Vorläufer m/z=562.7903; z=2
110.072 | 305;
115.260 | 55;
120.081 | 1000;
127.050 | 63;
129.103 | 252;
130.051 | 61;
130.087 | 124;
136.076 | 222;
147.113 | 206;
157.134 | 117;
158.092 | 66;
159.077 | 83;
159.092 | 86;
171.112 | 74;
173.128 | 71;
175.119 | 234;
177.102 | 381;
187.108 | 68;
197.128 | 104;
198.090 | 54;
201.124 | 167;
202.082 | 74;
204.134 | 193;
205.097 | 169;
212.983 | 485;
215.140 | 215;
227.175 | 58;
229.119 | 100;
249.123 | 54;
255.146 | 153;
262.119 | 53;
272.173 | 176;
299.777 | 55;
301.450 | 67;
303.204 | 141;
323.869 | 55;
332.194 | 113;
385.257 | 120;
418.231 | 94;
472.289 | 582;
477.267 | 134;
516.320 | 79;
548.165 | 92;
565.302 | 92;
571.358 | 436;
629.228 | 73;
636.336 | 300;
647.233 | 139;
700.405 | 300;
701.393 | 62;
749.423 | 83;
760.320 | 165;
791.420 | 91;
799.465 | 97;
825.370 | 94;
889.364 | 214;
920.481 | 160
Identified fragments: 120.081: imm F; 177.102: a(2); 636.336: y(6); 129.103: y(1)-18; 147.113: y(1); 204.134: y(2); 205.097: b(2); 920.481: y(9); 303.204: y(3); 130.087: y(1)-17; 418.231: y(4); 565.302: y(5); 749.423: y(7); 187.108: y(2)-17; 262.119: b(3)
Ranked matches:
  GFGNIAFDVGK (confidence 0.99)
Modified residues: none | Bond coverage: 9 of 10 | Protein: Fibrinogen beta chain (fgb, Q6NYE1) | Species: Danio rerio

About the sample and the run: Source organism: Danio rerio. GI tract homogenized in 1% SDS with sonication; proteins run ~2 cm into 12% SDS-PAGE, in-gel reduction, alkylation and trypsin digestion; peptides extracted with formic acid/acetonitrile; label-free LC-MS/MS on Q Exactive HF. Sample conditions: material: gastrointestinal tract. The digest was prepared with trypsin. Fragmentation: HCD; instrument: Q Exactive HF.